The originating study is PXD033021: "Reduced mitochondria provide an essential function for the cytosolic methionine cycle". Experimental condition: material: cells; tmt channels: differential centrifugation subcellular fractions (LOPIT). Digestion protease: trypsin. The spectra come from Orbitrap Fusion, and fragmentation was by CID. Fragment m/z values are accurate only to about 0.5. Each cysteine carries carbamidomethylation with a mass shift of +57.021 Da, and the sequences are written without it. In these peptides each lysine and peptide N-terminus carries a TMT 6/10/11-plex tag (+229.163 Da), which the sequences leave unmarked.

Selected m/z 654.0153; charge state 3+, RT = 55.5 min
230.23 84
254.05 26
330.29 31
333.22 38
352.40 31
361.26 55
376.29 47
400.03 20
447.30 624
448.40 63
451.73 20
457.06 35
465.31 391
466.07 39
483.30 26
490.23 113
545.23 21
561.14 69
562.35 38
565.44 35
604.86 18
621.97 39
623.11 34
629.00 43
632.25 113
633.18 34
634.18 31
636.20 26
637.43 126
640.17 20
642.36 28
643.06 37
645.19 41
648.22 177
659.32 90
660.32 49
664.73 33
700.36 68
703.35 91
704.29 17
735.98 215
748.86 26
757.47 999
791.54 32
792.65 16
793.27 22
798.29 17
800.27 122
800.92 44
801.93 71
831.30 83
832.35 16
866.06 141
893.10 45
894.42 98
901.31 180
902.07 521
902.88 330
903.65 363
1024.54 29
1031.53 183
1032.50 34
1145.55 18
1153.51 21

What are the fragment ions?
330.29 [y4 2+]; 333.22 [a1]; 361.26 [b1]; 376.29 [y1]; 447.30 [y2]; 448.40 [y2 13C]; 465.31 [y6 2+]; 490.23 [b2]; 561.14 [b3]; 565.44 [y8 2+]; 632.25 [b4]; 633.18 [b4 13C]; 648.22 [p-H2O 3+]; 659.32 [y4]; 660.32 [y4 13C]; 703.35 [b5]; 704.29 [b5 13C]; 735.98 [y12 2+]; 757.47 [b12 2+]; 800.27 [y13 2+]; 831.30 [b6]; 832.35 [b6 13C]; 1031.53 [b8]; 1032.50 [b8 13C]; 1145.55 [b9]

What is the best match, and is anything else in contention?
MEAAAQAENRPDAK
ID confidence: 99%
Next best: none in contention